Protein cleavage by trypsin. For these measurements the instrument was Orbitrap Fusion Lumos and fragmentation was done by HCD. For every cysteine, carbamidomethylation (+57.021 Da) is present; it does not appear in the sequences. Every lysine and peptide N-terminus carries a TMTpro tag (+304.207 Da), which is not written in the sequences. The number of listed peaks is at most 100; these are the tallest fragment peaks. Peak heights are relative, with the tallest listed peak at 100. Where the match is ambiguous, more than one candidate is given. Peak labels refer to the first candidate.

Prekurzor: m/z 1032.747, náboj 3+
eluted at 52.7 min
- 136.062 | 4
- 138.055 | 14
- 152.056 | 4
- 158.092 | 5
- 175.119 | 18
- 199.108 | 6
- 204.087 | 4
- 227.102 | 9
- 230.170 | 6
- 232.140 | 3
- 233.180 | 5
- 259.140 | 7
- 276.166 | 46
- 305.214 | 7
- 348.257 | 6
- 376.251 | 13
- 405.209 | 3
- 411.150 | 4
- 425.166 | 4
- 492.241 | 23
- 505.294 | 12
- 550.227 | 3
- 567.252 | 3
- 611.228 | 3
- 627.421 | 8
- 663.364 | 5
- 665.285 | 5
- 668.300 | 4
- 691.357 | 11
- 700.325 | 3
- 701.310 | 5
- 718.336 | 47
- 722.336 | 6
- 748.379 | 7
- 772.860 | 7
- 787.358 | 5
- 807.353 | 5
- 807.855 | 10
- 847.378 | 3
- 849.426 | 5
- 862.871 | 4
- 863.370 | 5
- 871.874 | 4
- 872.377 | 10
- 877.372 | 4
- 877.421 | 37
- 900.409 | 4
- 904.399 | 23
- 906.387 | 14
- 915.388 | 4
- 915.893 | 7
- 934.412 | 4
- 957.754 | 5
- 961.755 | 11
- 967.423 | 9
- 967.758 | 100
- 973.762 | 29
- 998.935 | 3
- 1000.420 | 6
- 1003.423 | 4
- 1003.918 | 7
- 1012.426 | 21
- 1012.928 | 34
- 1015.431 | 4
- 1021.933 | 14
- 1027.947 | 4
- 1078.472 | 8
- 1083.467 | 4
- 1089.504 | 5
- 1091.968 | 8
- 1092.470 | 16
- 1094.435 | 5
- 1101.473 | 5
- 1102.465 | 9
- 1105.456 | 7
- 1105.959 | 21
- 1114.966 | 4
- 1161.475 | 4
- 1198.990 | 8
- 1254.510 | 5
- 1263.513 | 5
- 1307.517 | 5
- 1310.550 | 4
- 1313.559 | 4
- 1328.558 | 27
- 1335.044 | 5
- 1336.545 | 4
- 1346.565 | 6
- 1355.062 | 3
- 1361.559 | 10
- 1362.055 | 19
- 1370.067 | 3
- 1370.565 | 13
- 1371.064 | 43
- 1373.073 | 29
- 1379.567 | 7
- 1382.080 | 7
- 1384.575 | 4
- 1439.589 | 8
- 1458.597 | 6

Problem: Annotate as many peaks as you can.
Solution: [(718.336, "y6"), (276.166, "y2"), (877.421, "b6"), (1328.558, "y12-H3PO4"), (492.241, "y4"), (904.399, "y8"), (175.119, "y1"), (376.251, "b1"), (505.294, "b2"), (691.357, "b4"), (1102.465, "y10-H3PO4"), (305.214, "intact tag"), (748.379, "b5"), (259.140, "y2-NH3"), (348.257, "a1"), (722.336, "b11-H3PO4^2"), (849.426, "a6"), (1089.504, "b8"), (701.310, "y6-NH3"), (663.364, "a4"), (158.092, "y1-NH3"), (807.353, "y14-H3PO4^2"), (871.874, "y15-H3PO4^2"), (1015.431, "y9-H2O"), (700.325, "y6-H2O"), (847.378, "y7"), (405.209, "y3")]

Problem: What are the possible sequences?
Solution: AEGEGEPDS(ph)EREPES(ph)EGEPESETR
Confidence: 99%

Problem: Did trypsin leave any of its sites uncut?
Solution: 1, after R11.

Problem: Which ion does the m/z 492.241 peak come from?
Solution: You are looking at y4 at m/z 492.241, which corresponds to the last 4 residues (SETR), charge 1+.

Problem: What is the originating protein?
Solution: Transcription elongation factor A protein-like 2 (TCEAL2, Q9H3H9), residues 100 to 123.

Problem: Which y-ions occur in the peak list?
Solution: y1, y2, y3, y4, y6, y7 and y8.